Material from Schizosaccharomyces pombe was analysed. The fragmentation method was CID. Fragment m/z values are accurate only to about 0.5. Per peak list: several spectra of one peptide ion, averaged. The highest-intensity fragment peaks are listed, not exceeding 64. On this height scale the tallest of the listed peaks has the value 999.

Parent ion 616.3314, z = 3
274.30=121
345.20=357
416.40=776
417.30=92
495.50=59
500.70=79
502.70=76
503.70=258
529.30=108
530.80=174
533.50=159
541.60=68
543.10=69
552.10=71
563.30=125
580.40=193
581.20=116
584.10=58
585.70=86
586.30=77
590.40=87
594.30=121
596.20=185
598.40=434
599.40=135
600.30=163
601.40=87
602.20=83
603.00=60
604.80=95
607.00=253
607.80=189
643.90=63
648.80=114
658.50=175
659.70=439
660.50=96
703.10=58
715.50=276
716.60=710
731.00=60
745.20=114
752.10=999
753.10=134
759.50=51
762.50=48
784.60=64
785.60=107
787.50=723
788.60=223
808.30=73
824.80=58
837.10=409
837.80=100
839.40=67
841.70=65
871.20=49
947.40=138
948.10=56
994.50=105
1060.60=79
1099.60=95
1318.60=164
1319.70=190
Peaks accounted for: 274.30 (y2) | 345.20 (y3) | 416.40 (y4) | 529.30 (y5) | 658.50 (y6) | 784.60 (b7) | 947.40 (b8) | 1060.60 (b9) | 530.80 (b9++) | 1318.60 (b11) | 659.70 (b11++) | 716.60 (b12++) | 752.10 (b13++) | 837.10 (b15++) | 586.30 (b10-H2O++) | 787.50 (y7 or b14++) | 417.30 (y4 isotope)
Rank 1: IGILEEEYIEELAAVR, probability 99%
Chemical formula: C83H135N19O28
Explained intensity: 50%
Backbone bonds with an ion: 9 of 15
Protein's organism: Schizosaccharomyces pombe